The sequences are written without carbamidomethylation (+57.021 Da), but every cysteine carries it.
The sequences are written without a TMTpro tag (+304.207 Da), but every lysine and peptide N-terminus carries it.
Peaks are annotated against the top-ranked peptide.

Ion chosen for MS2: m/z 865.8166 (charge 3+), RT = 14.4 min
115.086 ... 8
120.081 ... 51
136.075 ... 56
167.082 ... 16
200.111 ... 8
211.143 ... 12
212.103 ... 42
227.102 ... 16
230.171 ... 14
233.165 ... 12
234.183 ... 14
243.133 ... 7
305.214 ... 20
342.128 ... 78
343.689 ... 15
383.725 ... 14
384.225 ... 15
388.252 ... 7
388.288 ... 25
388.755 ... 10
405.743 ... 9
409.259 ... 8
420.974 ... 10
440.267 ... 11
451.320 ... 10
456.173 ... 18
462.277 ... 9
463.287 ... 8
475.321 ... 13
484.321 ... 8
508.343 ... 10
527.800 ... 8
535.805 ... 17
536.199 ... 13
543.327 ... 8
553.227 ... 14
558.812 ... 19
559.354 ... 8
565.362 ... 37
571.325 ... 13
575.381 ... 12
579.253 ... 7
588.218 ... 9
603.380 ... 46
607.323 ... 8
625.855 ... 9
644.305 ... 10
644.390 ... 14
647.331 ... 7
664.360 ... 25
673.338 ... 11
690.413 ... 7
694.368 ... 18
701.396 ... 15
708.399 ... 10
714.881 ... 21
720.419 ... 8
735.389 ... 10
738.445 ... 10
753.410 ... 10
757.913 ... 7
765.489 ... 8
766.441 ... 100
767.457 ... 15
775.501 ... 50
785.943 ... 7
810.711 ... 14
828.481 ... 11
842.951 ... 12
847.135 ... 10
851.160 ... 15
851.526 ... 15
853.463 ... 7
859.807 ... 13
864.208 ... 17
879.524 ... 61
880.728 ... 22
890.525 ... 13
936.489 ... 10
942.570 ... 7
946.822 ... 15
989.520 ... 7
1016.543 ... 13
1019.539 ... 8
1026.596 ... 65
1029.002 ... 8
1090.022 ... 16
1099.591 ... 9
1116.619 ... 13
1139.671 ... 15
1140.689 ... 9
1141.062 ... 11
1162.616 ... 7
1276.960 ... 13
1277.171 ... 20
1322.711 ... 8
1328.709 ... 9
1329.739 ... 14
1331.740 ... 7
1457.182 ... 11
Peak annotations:
451.320 y1+ +K
565.362 y2+ +N
775.501 y4+ +PL
388.252 y4++
890.525 y5+ +D
1116.619 y7+ +PE
558.812 y7++
664.360 y9++ +PN
475.321 b2+ +GL
603.380 b3+ +Q
766.441 b4+ +Y
879.524 b5+ +L
1026.596 b6+ +F
1139.671 b7+ +L
1099.591 y7-NH3+
607.323 y8-NH3++
575.381 a3+
738.445 a4+
851.526 a5+
859.807 p-H2O+++
342.128 int. PED
456.173 int. NPED
553.227 int. PNPED
120.081 imm. F
136.075 imm. Y
305.214 intact tag
Peptide: GLQYLFLEPNPEDPLNK
ID confidence: firm
Mods: only the fixed ones
Bonds covered: 12 of 16
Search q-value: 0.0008
From protein: NEDD8-conjugating enzyme Ubc12 (UBE2M, P61081)
Position in protein: 131-147
Protein's organism: Homo sapiens
Observed mass: 2594.428 Da
Termini: one end was not made by the enzyme
Stretches of unproven order: G1-L2, P9-N10, P11-E12, P14-L15

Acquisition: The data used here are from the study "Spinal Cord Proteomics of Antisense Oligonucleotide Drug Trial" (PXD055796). Organism(s): Homo sapiens. Conditions of this sample: run type: fraction series; material: spinal cord tissue; extract: high-pH reversed-phase peptide fraction; fraction: 05. The digestion used trypsin. Instrument = Orbitrap Astral; fragmentation = HCD.